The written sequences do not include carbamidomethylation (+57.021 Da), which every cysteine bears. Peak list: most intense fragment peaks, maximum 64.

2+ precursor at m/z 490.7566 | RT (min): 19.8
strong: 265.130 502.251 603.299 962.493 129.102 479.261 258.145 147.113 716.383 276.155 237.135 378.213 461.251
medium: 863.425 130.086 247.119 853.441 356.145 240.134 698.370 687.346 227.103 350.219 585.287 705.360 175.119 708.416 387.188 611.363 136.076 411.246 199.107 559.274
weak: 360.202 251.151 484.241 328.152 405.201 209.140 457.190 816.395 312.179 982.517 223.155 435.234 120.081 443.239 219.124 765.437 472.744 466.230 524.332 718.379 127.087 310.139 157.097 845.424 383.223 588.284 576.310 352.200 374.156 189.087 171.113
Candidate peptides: {"KYNGLEEK": "very likely, 90%"}
Modifications: none
Chemical formula: C43H69N11O15
Precursor mass error: +1.2 ppm
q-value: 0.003
Order not fixed by the main ion series: K1-L5
Annotated peaks: 129.10 (y1-H2O) | 130.09 (y1-NH3) | 136.08 (Imm-Y) | 147.11 (y1) | 258.15 (y2-H2O) | 276.16 (y2) | 378.21 (a3) | 387.19 (y3-H2O) | 405.20 (y3) | 576.31 (b5) | 687.35 (b6-H2O) | 705.36 (b6) | 816.40 (b7-H2O)

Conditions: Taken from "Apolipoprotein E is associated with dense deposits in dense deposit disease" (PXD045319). Sample species: Homo sapiens. Recorded for this sample: material: laser-microdissected glomeruli (FFPE kidney biopsy). Proteins were subjected to digestion with trypsin.